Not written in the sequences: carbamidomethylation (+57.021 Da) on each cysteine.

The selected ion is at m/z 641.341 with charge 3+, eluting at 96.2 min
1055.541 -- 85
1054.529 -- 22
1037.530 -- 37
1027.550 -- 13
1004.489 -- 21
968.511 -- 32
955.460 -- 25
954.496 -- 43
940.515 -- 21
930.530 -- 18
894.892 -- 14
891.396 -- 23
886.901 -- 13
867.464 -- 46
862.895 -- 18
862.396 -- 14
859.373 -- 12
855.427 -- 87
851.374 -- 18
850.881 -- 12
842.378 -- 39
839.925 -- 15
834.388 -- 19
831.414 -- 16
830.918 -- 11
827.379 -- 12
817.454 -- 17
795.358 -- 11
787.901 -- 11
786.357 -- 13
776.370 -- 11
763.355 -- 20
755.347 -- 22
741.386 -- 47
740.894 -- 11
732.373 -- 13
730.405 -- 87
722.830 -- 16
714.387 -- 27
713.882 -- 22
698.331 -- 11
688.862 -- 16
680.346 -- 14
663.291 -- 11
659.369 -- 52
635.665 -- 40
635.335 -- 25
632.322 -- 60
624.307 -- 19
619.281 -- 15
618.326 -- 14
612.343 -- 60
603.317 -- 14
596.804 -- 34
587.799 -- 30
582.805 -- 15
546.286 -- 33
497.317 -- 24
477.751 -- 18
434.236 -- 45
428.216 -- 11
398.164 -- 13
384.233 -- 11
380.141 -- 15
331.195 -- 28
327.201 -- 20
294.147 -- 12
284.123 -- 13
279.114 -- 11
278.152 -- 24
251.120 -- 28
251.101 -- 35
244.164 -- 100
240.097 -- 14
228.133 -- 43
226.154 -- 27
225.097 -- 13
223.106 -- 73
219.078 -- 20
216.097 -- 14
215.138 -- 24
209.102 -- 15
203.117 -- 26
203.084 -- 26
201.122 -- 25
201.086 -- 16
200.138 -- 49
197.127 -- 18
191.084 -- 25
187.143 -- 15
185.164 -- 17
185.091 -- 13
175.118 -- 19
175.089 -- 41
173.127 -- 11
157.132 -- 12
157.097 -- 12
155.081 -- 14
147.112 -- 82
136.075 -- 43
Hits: {"RNLLDENLSHALSQSPK": 0.99}
Modified residues: none
Chemical formula: C81H136N26O28
Theoretical neutral mass: 1921.0017 Da
Intensity explained: 57%
Cleavages seen: 14 of 16
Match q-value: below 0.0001
Source protein: Desmoplakin b (LOC115591463, A0A671W225)
Location: 2613-2629
Observed mass: 1921.001 Da
Fragment matches:
m/z 147.112: y_1
m/z 157.097: y_3-H2O^2
m/z 173.127: internal-LS-CO
m/z 185.091: internal-SP
m/z 200.138: internal-NL-CO
m/z 201.122: internal-LS
m/z 209.102: internal-HA
m/z 216.097: internal-SQ
m/z 225.097: internal-SH
m/z 226.154: y_2-H2O
m/z 228.133: internal-NL
m/z 244.164: y_2
m/z 331.195: y_3
m/z 384.233: b_3
m/z 428.216: b_7^2
m/z 434.236: y_8^2
m/z 477.751: y_9^2
m/z 497.317: b_4
m/z 546.286: y_5
m/z 582.805: y_11-NH3^2
m/z 587.799: b_10-H2O^2
m/z 596.804: b_10^2
m/z 612.343: b_5
m/z 632.322: b_11^2
m/z 635.335: p-H2O^3
m/z 635.665: p-NH3^3
m/z 659.369: y_6
m/z 680.346: b_12-NH3^2
m/z 688.862: b_12^2
m/z 730.405: y_7
m/z 732.373: b_13^2
m/z 741.386: b_6
m/z 787.901: b_14-NH3^2
m/z 830.918: b_15-H2O^2
m/z 831.414: b_15-NH3^2
m/z 839.925: b_15^2
m/z 855.427: b_7
m/z 867.464: y_8
m/z 940.515: a_8
m/z 954.496: y_9
m/z 968.511: b_8
m/z 1027.550: a_9
m/z 1037.530: b_9-H2O
m/z 1055.541: b_9
Probably mixed in: FMLDLDGTENK (2+, m/z 641.80): b_2 279.114, y_6 663.291, y_7 776.370, y_8 891.396, y_9 1004.489

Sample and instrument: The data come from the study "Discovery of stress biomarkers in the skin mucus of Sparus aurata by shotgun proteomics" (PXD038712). The sample was taken from Sparus aurata. Conditions of this sample: material: skin mucus; treatment: hypoxia. Proteins were proteolysed with trypsin. Recorded on Q Exactive.